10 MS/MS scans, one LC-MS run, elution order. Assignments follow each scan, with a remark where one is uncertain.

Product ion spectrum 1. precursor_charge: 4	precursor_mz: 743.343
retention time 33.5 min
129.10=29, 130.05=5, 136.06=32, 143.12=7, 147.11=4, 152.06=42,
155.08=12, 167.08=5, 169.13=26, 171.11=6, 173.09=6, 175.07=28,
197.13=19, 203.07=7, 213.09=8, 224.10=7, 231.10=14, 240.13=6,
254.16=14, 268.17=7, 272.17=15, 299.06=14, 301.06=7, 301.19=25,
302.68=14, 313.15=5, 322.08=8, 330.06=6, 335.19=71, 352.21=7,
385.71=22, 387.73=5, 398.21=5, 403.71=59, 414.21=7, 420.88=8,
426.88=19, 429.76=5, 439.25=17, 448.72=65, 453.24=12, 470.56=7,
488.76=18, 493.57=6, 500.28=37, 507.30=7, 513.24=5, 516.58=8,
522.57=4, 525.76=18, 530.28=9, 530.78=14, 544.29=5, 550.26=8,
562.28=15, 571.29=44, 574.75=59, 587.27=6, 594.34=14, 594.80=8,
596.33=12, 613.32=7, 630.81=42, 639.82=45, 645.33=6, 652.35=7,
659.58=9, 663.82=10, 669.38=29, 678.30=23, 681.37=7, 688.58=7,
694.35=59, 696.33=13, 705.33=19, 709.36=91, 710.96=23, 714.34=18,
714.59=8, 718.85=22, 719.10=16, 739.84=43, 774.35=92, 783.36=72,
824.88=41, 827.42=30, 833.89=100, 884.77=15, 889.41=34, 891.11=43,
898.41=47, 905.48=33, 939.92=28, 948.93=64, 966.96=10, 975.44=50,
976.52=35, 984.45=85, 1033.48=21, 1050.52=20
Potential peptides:
1. DSPGRPVPVATETSS[+79.9663]MHGANETPSGRPR (70%)
2. DSPGRPVPVATETS[+79.9663]SMHGANETPSGRPR (15%)
3. DSPGRPVPVATETSSMHGANET[+79.9663]PSGRPR (10%)
Peak assignments, assuming the first:
272.17  y(2)
669.38  y(6)
335.19  y(6)++
385.71  y(7)++
571.29  y(11)++
639.82  y(12)++
426.88  y(12)+++
705.33  y(13)++
470.56  y(13)+++
203.07  b(2)
513.24  b(5)
709.36  b(7)
403.71  b(8)++
905.48  b(9)
453.24  b(9)++
976.52  b(10)
488.76  b(10)++
652.35  y(6)-NH3
562.28  y(11)-H2O++
630.81  y(12)-H2O++
696.33  y(13)-H2O++
739.84  y(14)-H3PO4++
783.36  y(15)-H3PO4++
833.89  y(16)-H3PO4++
898.41  y(17)-H3PO4++
948.93  y(18)-H3PO4++
984.45  y(19)-H3PO4++
530.28  b(11)-H2O++
594.80  b(12)-H2O++
645.33  b(13)-H2O++
175.07  a(2)
681.37  a(7)
718.85  p-H3PO4++++
143.12  VA-CO internal
155.08  PG internal
169.13  PV-CO internal
171.11  VA internal
173.09  AT internal
197.13  PV internal
213.09  TE-H2O internal
231.10  TE internal
268.17  PVA internal
398.21  SPGR internal
507.30  PGRPV internal
719.10  p-H3PO4++++ 13C

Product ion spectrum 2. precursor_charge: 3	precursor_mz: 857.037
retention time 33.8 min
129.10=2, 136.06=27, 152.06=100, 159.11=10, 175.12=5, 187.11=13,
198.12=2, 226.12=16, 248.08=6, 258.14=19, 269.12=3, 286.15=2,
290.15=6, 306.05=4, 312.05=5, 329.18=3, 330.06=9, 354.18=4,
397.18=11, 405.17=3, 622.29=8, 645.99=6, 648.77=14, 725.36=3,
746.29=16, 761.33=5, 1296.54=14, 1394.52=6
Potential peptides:
1. SVAAPGNQPQPQPQQQS[+79.9663]PEDDDR (90%)
PTMs: phosphorylation on S17
Peak assignments:
175.12  y(1)
290.15  y(2)
405.17  y(3)
746.29  y(6)
1394.52  y(11)
187.11  b(2)
258.14  b(3)
329.18  b(4)
725.36  b(8)
1296.54  y(11)-H3PO4
648.77  y(11)-H3PO4++
761.33  y(13)-H3PO4++
159.11  a(2)
226.12  APG internal
269.12  PGN internal
354.18  QPQ internal
397.18  PGNQ internal
622.29  PGNQPQ internal

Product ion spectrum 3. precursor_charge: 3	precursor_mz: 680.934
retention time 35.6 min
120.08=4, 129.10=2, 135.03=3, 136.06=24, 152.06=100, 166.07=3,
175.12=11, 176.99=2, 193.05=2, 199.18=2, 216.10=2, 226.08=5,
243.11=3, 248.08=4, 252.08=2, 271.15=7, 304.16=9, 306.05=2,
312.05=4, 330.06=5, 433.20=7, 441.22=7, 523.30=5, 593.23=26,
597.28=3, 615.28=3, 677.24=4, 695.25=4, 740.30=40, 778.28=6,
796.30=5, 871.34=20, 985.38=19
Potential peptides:
1. RNS[+79.9663]TSSTNQNMFC[+57.0215]EER (50%)
2. RNST[+79.9663]SSTNQNMFC[+57.0215]EER (25%)
3. RNSTS[+79.9663]STNQNMFC[+57.0215]EER (15%)
4. RNSTSS[+79.9663]TNQNMFC[+57.0215]EER (5%)
Peak assignments, assuming the first:
175.12  y(1)
304.16  y(2)
433.20  y(3)
593.23  y(4)
740.30  y(5)
871.34  y(6)
985.38  y(7)
271.15  b(2)
441.22  b(4)-H3PO4
615.28  b(6)-H3PO4
695.25  b(6)-H2O
796.30  b(7)-H2O
216.10  TN internal
243.11  NQ internal
120.08  F immonium

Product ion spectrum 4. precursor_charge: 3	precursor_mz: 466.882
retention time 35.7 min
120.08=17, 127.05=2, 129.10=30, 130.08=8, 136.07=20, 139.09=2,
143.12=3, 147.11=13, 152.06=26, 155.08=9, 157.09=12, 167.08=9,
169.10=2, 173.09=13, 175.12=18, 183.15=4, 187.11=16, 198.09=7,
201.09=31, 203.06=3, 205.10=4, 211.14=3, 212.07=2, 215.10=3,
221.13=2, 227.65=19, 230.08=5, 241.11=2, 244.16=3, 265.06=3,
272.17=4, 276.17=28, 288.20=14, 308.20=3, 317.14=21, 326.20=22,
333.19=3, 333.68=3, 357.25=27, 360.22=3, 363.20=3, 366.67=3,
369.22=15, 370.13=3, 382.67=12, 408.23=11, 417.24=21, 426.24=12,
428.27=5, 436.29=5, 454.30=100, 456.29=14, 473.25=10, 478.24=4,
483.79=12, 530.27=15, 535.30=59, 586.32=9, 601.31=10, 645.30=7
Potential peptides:
1. KFS[+79.9663]AGGDSDPPLK (80%)
2. KFSAGGDS[+79.9663]DPPLK (20%)
Peak assignments, assuming the first:
147.11  y(1)
357.25  y(3)
454.30  y(4)
227.65  y(4)++
276.17  b(2)
129.10  y(1)-H2O
130.08  y(1)-NH3
436.29  y(4)-H2O
473.25  b(5)-H3PO4
530.27  b(6)-H3PO4
645.30  b(7)-H3PO4
230.08  GGD internal
308.20  PPL internal
120.08  F immonium

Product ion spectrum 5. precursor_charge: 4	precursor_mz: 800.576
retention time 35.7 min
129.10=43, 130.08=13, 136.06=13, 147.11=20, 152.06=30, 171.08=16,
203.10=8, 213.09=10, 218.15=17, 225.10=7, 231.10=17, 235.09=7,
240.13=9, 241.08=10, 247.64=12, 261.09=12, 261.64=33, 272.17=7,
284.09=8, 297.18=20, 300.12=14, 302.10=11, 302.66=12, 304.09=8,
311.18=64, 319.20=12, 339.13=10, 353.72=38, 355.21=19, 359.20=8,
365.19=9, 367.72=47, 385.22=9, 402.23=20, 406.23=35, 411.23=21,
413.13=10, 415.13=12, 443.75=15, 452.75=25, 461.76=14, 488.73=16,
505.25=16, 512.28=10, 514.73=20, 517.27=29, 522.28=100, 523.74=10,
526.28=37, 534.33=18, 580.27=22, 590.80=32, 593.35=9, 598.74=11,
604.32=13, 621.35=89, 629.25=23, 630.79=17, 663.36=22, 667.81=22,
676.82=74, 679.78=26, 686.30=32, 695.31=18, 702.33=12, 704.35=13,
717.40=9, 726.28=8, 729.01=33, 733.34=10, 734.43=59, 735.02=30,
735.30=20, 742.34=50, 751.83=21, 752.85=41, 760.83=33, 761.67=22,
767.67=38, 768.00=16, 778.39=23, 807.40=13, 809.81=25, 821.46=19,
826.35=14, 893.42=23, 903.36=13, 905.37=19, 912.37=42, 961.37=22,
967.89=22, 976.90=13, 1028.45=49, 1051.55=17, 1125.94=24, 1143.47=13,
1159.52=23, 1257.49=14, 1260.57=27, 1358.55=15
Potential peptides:
1. KQQHVISTEEGDMMETNS[+79.9663]T[+79.9663]DDEKSTAK (98%)
PTMs: phosphorylation on S18 and phosphorylation on T19
Peak assignments:
147.11  y(1)
218.15  y(2)
319.20  y(3)
406.23  y(4)
534.33  y(5)
663.36  y(6)
778.39  y(7)
893.42  y(8)
385.22  b(3)
522.28  b(4)
261.64  b(4)++
621.35  b(5)
311.18  b(5)++
734.43  b(6)
367.72  b(6)++
821.46  b(7)
411.23  b(7)++
461.76  b(8)++
1051.55  b(9)
526.28  b(9)++
590.80  b(10)++
676.82  b(12)++
742.34  b(13)++
129.10  y(1)-H2O
130.08  y(1)-NH3
488.73  y(9)-H3PO4++
1257.49  y(11)-H3PO4
629.25  y(11)-H3PO4++
1358.55  y(12)-H3PO4
679.78  y(12)-H3PO4++
809.81  y(14)-H3PO4++
961.37  y(17)-H3PO4++
240.13  b(2)-NH3
505.25  b(4)-NH3
604.32  b(5)-NH3
302.66  b(5)-NH3++
717.40  b(6)-NH3
359.20  b(6)-NH3++
402.23  b(7)-H2O++
452.75  b(8)-H2O++
517.27  b(9)-H2O++
667.81  b(12)-H2O++
733.34  b(13)-H2O++
593.35  a(5)
203.10  TE-CO internal
213.09  TE-H2O internal
231.10  TE internal
261.09  ME internal
284.09  EGD-H2O internal
302.10  EGD internal
304.09  GDM internal
365.19  QHV internal

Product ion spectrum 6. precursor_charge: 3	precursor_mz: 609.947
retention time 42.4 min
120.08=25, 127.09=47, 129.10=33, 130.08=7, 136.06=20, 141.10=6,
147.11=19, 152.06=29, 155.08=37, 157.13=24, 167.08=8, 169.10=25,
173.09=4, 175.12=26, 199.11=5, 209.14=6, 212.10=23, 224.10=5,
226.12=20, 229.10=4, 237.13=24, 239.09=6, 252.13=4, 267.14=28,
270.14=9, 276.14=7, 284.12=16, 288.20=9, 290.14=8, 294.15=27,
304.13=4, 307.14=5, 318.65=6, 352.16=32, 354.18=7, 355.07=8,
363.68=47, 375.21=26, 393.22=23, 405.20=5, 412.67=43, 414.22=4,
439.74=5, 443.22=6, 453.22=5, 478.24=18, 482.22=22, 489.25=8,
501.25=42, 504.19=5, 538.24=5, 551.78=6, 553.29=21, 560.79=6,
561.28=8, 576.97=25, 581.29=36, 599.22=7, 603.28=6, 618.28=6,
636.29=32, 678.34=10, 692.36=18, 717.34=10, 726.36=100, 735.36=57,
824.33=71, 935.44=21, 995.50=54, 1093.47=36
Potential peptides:
1. GPGMGVHVPATPQGS[+79.9663]PMK (90%)
PTMs: phosphorylation on S15
Peak assignments:
147.11  y(1)
375.21  y(3)
599.22  y(5)
824.33  y(7)
412.67  y(7)++
1093.47  y(10)
155.08  b(2)
212.10  b(3)
636.29  b(7)
318.65  b(7)++
735.36  b(8)
129.10  y(1)-H2O
130.08  y(1)-NH3
501.25  y(5)-H3PO4
726.36  y(7)-H3PO4
363.68  y(7)-H3PO4++
995.50  y(10)-H3PO4
538.24  y(10)-H2O++
618.28  b(7)-H2O
717.34  b(8)-H2O
443.22  b(10)-H2O++
127.09  a(2)
141.10  PA-CO internal
169.10  PA internal
173.09  AT internal
199.11  TP internal
209.14  VH-CO internal
226.12  PQ internal
229.10  PM internal
237.13  VH internal
252.13  PAT-H2O internal
270.14  PAT internal
294.15  GVH internal
393.22  GVHV internal

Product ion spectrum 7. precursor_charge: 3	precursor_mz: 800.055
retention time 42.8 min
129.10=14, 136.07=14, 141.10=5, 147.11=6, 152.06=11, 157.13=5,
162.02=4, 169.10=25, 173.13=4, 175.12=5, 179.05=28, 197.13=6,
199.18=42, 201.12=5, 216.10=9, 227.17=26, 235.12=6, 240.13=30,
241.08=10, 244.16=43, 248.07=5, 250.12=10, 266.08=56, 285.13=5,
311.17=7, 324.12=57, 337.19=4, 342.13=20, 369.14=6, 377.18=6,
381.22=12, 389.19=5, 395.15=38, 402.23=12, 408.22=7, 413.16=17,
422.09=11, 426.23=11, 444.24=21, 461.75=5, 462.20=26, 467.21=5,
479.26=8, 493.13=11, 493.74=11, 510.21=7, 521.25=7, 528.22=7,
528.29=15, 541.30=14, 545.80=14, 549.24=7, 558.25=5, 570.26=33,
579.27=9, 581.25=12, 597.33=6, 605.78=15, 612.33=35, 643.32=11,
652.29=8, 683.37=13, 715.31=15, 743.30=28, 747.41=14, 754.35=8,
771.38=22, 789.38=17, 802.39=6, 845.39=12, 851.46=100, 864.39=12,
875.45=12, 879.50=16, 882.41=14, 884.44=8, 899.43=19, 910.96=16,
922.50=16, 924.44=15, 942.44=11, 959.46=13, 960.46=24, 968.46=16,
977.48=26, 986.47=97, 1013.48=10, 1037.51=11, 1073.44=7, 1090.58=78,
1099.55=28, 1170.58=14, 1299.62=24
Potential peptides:
1. IILNSHS[+79.9663]PAGSAAISQQDFHPK (60%)
2. IILNS[+79.9663]HSPAGSAAISQQDFHPK (40%)
Peak assignments, assuming the first:
147.11  y(1)
244.16  y(2)
381.22  y(3)
528.29  y(4)
643.32  y(5)
771.38  y(6)
899.43  y(7)
986.47  y(8)
493.74  y(8)++
1099.55  y(9)
1170.58  y(10)
227.17  b(2)
845.39  b(7)
942.44  b(8)
1013.48  b(9)
579.27  b(11)++
1299.62  b(13)
129.10  y(1)-H2O
754.35  y(6)-NH3
377.18  y(6)-H2O++
882.41  y(7)-NH3
968.46  y(8)-H2O
1037.51  y(20)-H3PO4++
747.41  b(7)-H3PO4
924.44  b(8)-H2O
570.26  b(11)-H2O++
605.78  b(12)-H2O++
199.18  a(2)
216.10  AGS internal
528.22  QDFH internal

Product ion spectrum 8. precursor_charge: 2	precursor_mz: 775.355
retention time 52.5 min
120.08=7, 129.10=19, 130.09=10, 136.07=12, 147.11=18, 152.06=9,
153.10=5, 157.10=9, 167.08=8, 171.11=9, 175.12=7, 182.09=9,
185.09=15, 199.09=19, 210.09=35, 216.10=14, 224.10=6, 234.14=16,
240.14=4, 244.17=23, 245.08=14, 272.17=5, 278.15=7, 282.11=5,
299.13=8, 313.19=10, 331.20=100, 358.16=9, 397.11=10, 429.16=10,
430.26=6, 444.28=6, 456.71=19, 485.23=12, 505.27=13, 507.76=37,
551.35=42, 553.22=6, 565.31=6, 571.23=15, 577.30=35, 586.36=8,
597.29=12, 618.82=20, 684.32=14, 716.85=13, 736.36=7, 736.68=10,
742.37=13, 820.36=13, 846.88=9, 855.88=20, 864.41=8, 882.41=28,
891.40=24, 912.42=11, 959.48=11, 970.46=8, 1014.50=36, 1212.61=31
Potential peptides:
1. SQT[+79.9663]PPGVAT[+79.9663]PPIPK (90%)
PTMs: phosphorylation on T3 and phosphorylation on T9
Peak assignments:
147.11  y(1)
244.17  y(2)
551.35  y(5)
577.30  y(11)++
216.10  b(2)
397.11  b(3)
129.10  y(1)-H2O
130.09  y(1)-NH3
618.82  y(12)-H3PO4++
299.13  b(3)-H3PO4

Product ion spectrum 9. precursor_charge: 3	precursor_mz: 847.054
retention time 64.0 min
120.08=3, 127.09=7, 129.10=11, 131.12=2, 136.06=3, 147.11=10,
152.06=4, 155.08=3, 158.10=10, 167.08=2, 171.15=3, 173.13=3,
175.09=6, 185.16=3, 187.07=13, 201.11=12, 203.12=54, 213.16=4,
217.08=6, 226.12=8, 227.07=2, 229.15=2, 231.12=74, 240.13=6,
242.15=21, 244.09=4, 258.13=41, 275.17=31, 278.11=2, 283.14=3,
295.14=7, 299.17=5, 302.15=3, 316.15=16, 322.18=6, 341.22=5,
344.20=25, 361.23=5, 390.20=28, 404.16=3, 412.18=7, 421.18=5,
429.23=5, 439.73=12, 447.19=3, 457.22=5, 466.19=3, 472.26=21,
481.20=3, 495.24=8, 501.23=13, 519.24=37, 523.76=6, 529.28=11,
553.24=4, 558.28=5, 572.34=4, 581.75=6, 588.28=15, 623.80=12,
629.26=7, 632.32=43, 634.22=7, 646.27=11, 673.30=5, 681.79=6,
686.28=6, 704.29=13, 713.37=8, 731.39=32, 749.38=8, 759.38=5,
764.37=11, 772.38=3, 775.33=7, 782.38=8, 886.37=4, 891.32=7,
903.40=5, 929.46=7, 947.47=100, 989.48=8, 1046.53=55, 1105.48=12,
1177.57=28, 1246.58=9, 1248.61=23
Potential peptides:
1. MVIQGPSS[+79.9663]PQGEAMVTDVLEDQK (90%)
2. MVIQGPS[+79.9663]SPQGEAMVTDVLEDQK (5%)
PTMs: phosphorylation on S8
Peak assignments, assuming the first:
147.11  y(1)
275.17  y(2)
390.20  y(3)
519.24  y(4)
632.32  y(5)
731.39  y(6)
947.47  y(8)
1046.53  y(9)
1177.57  y(10)
1248.61  y(11)
231.12  b(2)
344.20  b(3)
472.26  b(4)
529.28  b(5)
713.37  b(7)
1105.48  b(10)
129.10  y(1)-H2O
501.23  y(4)-H2O
929.46  y(8)-H2O
782.38  b(8)-H3PO4
203.12  a(2)
127.09  GP-CO internal
155.08  GP internal
185.16  VI-CO internal
187.07  GE internal
213.16  VI internal
217.08  TD internal
226.12  PQ internal
242.15  IQ internal
244.09  DQ internal
283.14  QGP internal
302.15  AMV internal
316.15  VTD internal
341.22  VIQ internal
412.18  PQGE internal
429.23  TDVL internal
447.19  MVTD internal
634.22  PSS[+79.9663]PQG internal

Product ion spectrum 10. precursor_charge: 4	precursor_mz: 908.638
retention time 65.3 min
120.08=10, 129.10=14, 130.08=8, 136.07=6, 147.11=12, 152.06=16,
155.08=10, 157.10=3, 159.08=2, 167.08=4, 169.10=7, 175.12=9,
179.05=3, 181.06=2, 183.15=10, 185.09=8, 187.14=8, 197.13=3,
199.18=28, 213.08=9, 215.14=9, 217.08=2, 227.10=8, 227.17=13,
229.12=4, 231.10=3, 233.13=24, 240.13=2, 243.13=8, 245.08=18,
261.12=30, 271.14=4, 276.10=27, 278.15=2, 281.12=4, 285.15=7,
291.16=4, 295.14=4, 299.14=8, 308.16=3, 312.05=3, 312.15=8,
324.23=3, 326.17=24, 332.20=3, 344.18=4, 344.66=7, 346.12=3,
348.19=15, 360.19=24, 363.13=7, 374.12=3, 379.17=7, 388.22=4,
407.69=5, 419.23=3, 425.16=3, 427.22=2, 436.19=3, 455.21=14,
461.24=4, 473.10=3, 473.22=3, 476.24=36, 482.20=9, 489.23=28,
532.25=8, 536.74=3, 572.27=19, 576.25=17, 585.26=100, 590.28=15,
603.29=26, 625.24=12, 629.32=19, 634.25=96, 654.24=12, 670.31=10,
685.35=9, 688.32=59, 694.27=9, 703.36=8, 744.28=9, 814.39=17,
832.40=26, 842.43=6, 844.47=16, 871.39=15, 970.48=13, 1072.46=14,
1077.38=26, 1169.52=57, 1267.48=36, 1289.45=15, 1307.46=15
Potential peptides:
1. LIPLDEEC[+57.0215]SMDETPYVETLEPGGSGGS[+79.9663]PDGAGGSK (90%)
PTMs: carbamidomethylation on C8 and phosphorylation on S27
Peak assignments:
147.11  y(1)
291.16  y(3)
348.19  y(4)
419.23  y(5)
476.24  y(6)
688.32  y(8)
344.66  y(8)++
1267.48  y(15)
634.25  y(15)++
227.17  b(2)
324.23  b(3)
129.10  y(1)-H2O
130.08  y(1)-NH3
670.31  y(8)-H2O
379.17  y(9)-H3PO4++
407.69  y(10)-H3PO4++
871.39  y(11)-H3PO4
436.19  y(11)-H3PO4++
1072.46  y(14)-H3PO4
536.74  y(14)-H3PO4++
1169.52  y(15)-H3PO4
585.26  y(15)-H3PO4++
625.24  y(15)-H2O++
199.18  a(2)
155.08  PG internal
187.14  TL-CO internal
197.13  TL-H2O internal
213.08  PD internal
215.14  TL internal
217.08  DE-CO internal
227.10  EP internal
229.12  LD internal
231.10  ET internal
233.13  PY-CO internal
243.13  LE internal
245.08  DE internal
261.12  PY internal
299.14  PGGS internal
326.17  PLD internal
344.18  ETL internal
346.12  DET internal
360.19  PYV internal
374.12  DEE internal
455.21  PLDE internal
461.24  TPYV internal
489.23  PYVE internal
590.28  PYVET internal
703.36  PYVETL internal
744.28  PLDEEC[+57.0215] internal

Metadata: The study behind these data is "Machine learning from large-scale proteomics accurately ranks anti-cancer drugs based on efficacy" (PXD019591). The analysed material came from Homo sapiens. Conditions of this sample: material: cancer cell line. Proteins were subjected to digestion with trypsin. Which instrument? Q Exactive Plus.